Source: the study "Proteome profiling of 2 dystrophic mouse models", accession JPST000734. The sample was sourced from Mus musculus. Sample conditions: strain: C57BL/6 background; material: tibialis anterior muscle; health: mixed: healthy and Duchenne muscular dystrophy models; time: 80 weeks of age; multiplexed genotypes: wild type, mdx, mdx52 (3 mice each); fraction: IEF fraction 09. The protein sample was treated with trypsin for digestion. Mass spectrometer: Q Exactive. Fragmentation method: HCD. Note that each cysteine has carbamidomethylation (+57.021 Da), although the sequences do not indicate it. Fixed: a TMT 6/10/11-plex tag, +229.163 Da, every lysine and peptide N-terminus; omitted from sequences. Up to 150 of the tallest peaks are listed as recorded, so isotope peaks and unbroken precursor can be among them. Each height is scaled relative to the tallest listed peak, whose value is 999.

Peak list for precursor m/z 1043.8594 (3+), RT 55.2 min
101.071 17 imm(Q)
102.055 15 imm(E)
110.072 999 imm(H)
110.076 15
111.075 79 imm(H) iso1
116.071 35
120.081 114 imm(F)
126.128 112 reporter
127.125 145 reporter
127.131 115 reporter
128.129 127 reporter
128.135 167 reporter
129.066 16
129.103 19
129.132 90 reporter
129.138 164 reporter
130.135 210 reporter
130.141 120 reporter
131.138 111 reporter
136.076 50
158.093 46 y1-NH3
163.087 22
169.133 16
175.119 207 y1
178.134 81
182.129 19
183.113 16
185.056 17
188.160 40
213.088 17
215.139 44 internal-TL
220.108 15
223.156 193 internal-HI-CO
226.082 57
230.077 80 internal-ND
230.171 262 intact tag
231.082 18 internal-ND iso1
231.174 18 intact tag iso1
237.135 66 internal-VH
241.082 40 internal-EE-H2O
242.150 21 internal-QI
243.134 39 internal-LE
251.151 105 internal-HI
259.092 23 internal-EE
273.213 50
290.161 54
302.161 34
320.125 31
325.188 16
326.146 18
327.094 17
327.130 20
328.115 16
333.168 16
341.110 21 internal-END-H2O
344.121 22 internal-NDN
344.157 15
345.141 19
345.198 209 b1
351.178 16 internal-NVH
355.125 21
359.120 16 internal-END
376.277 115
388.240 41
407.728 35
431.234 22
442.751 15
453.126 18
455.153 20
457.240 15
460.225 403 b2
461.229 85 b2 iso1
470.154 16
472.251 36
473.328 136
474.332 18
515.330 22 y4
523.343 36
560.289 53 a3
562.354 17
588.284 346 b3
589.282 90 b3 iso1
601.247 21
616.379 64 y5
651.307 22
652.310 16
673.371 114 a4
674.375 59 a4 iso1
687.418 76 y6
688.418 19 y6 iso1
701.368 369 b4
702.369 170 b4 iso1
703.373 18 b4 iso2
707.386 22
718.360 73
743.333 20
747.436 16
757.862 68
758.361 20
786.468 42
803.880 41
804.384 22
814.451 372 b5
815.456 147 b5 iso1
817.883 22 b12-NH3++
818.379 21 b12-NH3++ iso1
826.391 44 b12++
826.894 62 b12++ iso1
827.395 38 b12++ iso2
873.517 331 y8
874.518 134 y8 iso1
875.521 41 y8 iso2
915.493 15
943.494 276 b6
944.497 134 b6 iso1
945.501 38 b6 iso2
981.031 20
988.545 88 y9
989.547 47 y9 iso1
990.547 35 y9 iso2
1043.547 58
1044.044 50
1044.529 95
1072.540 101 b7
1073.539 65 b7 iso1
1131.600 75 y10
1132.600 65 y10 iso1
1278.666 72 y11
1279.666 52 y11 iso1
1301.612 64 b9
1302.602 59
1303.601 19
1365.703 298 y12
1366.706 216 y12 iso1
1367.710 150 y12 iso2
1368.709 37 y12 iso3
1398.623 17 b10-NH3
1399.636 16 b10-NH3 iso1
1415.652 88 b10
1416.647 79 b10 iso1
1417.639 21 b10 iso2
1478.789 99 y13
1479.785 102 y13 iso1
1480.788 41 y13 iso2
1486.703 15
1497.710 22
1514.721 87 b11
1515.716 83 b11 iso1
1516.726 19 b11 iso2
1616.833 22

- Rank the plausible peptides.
  DDQILEENDNVHISFE(+14.02)DSVATLQVR - probable

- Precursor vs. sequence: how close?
  The error is +3.2 ppm relative to the theoretical m/z of 1043.8561.

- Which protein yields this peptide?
  Titin (Ttn, A2ASS6), residues 5972 to 5996.

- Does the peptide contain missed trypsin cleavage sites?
  None.